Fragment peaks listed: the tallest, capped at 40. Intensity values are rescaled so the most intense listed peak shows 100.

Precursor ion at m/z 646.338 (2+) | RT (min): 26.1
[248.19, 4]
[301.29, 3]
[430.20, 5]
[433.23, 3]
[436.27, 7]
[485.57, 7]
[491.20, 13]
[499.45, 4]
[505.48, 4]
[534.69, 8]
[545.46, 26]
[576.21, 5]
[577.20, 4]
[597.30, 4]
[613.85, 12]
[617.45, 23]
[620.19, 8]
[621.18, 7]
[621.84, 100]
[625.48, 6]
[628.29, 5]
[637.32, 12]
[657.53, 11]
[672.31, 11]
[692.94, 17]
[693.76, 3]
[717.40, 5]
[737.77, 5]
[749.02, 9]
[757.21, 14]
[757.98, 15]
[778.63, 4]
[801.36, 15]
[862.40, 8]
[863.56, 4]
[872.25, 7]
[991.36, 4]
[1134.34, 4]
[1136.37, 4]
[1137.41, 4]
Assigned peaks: 491.20 is y5 | 620.19 is y6 | 862.40 is y8 | 991.36 is y9 | 301.29 is b1 | 430.20 is b2 | 672.31 is b4 | 801.36 is b5 | 637.32 is parent-H2O++ | 863.56 is y8 M+1
What it could be:
* (+229.16)-AQ(+0.98)LEEASSAR	confident
Chemical formula: C50[13C]4H91N14[15N]O21
Calculated monoisotopic mass: 1290.6618 Da
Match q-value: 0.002
Order not fixed by the main ion series: L3-E4, A6-R10

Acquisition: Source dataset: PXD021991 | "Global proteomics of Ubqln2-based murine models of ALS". Organisms in this study: Homo sapiens and Mus musculus. Urea lysis, reduction/alkylation, methanol-chloroform precipitation, LysC/trypsin digestion, TMT10-plex labelling, basic-pH reversed-phase fractionation (12 fractions), nanoLC C18 with SPS-MS3 on an Orbitrap Fusion. Recorded for this sample: material: hippocampus; tmt channels: Ubqln2 knockout and wild type littermates mixed; method: TMT10-plex SPS-MS3, Orbitrap Fusion; fraction: 7. Cleaved with trypsin. Note that fragmentation was by CID. The fragment scans are low resolution (about ±0.5 m/z).